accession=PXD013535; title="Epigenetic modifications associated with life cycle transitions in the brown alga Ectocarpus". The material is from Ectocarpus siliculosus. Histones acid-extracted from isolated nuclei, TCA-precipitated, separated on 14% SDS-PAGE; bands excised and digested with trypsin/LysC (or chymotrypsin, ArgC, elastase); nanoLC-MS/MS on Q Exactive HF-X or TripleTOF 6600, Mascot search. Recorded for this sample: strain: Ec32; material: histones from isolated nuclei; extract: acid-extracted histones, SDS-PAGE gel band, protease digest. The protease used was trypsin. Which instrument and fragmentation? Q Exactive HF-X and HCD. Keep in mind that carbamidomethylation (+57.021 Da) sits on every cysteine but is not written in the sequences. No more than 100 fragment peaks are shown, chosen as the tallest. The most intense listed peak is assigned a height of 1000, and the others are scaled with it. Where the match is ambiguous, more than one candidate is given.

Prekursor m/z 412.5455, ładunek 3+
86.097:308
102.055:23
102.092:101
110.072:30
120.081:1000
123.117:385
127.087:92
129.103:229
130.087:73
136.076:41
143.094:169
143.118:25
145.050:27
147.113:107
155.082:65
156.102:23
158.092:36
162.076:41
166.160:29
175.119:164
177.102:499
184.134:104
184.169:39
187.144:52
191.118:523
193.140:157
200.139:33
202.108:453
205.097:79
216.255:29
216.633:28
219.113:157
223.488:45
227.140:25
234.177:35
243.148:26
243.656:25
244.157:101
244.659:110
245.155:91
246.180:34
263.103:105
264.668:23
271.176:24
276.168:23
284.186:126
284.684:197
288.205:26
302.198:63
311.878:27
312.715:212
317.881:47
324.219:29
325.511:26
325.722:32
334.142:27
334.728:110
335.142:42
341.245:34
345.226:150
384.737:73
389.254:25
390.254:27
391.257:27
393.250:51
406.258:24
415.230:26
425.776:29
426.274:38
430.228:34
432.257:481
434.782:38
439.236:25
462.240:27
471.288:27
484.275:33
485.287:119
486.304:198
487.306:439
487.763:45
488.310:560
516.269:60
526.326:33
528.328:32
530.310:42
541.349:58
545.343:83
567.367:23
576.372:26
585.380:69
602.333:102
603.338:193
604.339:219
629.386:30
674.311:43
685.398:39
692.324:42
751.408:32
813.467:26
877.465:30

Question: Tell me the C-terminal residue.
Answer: Residue: lysine (K).

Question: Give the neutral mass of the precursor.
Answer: 1234.615 Da = 3 × (m/z − 1.00728).

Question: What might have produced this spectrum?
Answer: GFGPTM(+15.99)VHFVK
Chance of being right: 0.99
Lower-ranked matches: n/a

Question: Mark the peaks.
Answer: 110.072 H immonium, 120.081 F immonium, 129.103 y1-H2O, 130.087 y1-NH3, 147.113 y1, 177.102 a2, 205.097 b2, 246.180 y2, 325.511 y8^3, 393.250 y3, 430.228 y7-H2O^2, 439.236 y7^2, 484.275 y9-CH4SO^2, 487.763 y8^2, 516.269 y9^2, 530.310 y4, 629.386 y5, 813.467 y7-CH4SO, 877.465 y7
Probable co-eluting peptide: AKFDETLSGLR, charge 3, m/z 412.89; its peaks: 175.119 y1, 200.139 b2, 288.205 y2, 345.226 y3, 432.257 y4, 545.343 y5, 692.324 b6